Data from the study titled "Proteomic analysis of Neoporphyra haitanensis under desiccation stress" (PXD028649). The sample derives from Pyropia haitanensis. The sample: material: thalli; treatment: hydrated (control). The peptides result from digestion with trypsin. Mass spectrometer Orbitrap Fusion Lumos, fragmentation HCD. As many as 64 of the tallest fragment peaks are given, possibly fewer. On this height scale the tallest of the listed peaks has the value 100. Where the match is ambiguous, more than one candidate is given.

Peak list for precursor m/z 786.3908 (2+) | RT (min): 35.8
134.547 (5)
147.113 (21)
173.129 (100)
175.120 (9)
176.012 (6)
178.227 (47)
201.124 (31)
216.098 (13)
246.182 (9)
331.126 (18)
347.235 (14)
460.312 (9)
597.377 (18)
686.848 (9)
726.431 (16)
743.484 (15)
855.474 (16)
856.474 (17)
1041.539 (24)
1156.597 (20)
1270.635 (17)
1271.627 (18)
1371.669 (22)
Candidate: SITNDWEEHLTVK - 0.99
Theoretical neutral mass: 1570.7627 Da | Precursor mass error: +2.7 ppm | Intensity explained: 76% | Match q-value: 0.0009 | Neutral mass: 1570.767 Da | Order not shown by the fragments: S1-I2, N4-D5
Identified fragments: 173.129 is a2, 201.124 is b2, 1041.539 is y8, 1371.669 is y11, 147.113 is y1, 331.126 is TND internal, 597.377 is y5, 1271.627 is y10 13C, 1270.635 is y10, 856.474 is y7 13C, 726.431 is y6, 855.474 is y7, 347.235 is y3, 216.098 is TN internal, 460.312 is y4, 246.182 is y2